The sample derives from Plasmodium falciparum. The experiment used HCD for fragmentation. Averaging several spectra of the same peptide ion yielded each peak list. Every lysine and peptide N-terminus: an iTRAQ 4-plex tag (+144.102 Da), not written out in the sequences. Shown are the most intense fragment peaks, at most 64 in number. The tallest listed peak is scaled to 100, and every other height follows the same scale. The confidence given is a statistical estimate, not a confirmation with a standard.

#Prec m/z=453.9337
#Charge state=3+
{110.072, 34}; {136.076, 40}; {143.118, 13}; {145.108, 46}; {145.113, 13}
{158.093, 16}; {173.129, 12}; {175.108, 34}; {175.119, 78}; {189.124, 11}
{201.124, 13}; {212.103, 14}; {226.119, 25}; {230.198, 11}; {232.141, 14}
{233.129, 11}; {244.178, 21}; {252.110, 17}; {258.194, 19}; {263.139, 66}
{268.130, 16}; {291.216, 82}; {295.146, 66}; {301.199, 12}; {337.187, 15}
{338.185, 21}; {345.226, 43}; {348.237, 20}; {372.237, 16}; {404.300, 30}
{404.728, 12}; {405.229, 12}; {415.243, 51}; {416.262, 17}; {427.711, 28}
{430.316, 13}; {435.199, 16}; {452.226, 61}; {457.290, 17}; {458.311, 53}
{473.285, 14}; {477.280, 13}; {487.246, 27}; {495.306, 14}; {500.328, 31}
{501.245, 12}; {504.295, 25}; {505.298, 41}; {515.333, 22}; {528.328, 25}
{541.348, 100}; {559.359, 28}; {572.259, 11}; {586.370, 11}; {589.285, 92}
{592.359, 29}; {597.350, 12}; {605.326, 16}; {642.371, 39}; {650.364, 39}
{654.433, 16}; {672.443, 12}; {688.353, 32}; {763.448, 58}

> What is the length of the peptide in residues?
The peptide is 10 residues long.

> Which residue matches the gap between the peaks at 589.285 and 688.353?
For a gap of 99.068, the match is valine (V), with residue mass 99.068.

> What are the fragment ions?
175.119 -> y1+ +R, 338.185 -> y2+ +Y, 452.226 -> y3+ +N, 589.285 -> y4+ +H, 295.146 -> y4++, 688.353 -> y5+ +V, 232.141 -> b1+ +S, 345.226 -> b2+ +L, 458.311 -> b3+ +L, 559.359 -> b4+ +T, 672.443 -> b5+ +L, 158.093 -> y1-NH3+, 435.199 -> y3-NH3+, 572.259 -> y4-NH3+, 541.348 -> b4-H2O+, 654.433 -> b5-H2O+, 430.316 -> a3+, 252.110 -> HN internal, 110.072 -> imm(H), 136.076 -> imm(Y), 145.108 -> cleaved tag

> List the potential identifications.
SLLTLVHNYR (firm, 99%)